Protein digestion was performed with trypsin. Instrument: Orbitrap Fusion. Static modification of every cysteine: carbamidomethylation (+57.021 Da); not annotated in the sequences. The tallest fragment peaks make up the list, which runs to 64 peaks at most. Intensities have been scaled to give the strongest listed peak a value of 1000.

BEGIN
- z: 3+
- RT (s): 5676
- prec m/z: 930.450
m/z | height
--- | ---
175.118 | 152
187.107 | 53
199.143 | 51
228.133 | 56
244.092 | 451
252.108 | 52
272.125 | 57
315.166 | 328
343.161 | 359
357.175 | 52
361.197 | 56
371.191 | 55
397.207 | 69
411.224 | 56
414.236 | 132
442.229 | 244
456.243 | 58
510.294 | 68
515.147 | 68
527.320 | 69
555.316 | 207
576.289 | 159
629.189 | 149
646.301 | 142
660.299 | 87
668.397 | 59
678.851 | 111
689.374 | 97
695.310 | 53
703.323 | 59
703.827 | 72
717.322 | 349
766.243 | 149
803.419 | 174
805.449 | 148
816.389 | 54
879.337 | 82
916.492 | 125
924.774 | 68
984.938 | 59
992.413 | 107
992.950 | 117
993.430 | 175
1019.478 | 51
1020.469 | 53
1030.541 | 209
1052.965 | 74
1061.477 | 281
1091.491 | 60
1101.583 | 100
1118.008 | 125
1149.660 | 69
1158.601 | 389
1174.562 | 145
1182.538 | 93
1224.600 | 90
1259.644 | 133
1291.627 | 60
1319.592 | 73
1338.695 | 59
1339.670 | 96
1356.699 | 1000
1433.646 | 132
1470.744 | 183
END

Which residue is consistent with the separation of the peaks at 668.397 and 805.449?
The spacing comes out at 137.052. That corresponds to histidine (H), residue mass 137.059.

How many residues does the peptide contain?
Number of residues: 25.

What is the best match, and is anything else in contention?
AGDVVLLHGCCHNPTGANLNLSQWR
Confidence: confident

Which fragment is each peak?
y12 at 1356.70 | b3 at 244.09 | y10 at 1158.60 | b4 at 343.16 | b13++ at 717.32 | a4 at 315.17 | y18++ at 1061.48 | b5 at 442.23 | y8 at 1030.54 | b6 at 555.32 | y13 at 1470.74 | y6 at 803.42 | y4 at 576.29 | y1 at 175.12 | b8 at 805.45 | y20++ at 1174.56 | y11 at 1259.64 | a5 at 414.24 | b13 at 1433.65 | y7 at 916.49 | y19++ at 1118.01 | y17++ at 992.95 | y12++ at 678.85 | y9 at 1101.58 | y5 at 689.37 | y12-NH3 at 1339.67 | b11 at 1182.54 | b12++ at 660.30 | y18-NH3++ at 1052.97 | b12 at 1319.59 | a6 at 527.32 | precursor-NH3+++ at 924.77 | int. HGCC at 515.15 | b7 at 668.40 | y12-H2O at 1338.70 | int. GDV at 272.13 | y2 at 361.20 | int. NL at 228.13 | int. GDVV at 371.19 | b15++ at 816.39 | int. HN at 252.11 | int. VV at 199.14

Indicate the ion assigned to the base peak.
You are looking at y12 at m/z 1356.699, which corresponds to the last 12 residues (PTGANLNLSQWR), charge 1+.